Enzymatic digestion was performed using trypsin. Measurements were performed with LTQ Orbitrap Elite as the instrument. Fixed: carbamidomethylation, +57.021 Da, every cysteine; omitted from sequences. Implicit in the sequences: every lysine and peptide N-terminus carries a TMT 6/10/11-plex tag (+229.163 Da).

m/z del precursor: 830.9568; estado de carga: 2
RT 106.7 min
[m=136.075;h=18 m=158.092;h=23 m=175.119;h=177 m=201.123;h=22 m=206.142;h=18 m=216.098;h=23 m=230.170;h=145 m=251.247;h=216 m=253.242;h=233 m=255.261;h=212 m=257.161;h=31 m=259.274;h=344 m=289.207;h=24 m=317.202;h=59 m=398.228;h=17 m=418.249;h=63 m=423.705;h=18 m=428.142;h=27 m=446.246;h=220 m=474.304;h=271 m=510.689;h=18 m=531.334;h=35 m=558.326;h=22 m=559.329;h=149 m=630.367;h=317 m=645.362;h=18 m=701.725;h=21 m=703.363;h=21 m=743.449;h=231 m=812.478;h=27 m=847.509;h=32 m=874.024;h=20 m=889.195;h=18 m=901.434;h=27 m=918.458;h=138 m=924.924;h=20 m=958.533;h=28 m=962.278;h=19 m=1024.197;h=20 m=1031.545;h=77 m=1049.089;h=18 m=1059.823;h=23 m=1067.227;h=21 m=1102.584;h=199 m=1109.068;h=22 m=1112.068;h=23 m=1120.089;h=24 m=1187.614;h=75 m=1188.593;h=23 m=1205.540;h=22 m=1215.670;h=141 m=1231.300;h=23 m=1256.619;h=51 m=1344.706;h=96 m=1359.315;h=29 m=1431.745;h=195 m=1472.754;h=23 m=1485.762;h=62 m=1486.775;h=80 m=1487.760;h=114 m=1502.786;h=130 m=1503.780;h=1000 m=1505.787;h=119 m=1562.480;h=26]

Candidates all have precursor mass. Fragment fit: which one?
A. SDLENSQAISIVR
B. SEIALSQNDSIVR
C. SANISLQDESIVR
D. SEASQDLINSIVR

Answer B: SEIALSQNDSIVR. Series b and y, matched ions: 6 for A, 16 for B, 6 for C and 8 for D.

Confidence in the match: 99%
Peaks accounted for: 175.12 y_1, 474.30 y_4, 703.36 y_6, 918.46 y_8, 1031.55 y_9, 1102.58 y_10, 1215.67 y_11, 1344.71 y_12, 317.20 b_1, 446.25 b_2, 559.33 b_3, 630.37 b_4, 743.45 b_5, 958.53 b_7, 1187.61 b_9, 1486.78 b_12, 158.09 y_1-NH3, 257.16 y_2-NH3, 901.43 y_8-NH3, 812.48 b_6-H2O, 1256.62 b_10-H2O, 289.21 a_1, 418.25 a_2, 531.33 a_3, 201.12 internal LS, 216.10 internal SQ, 230.17 whole tag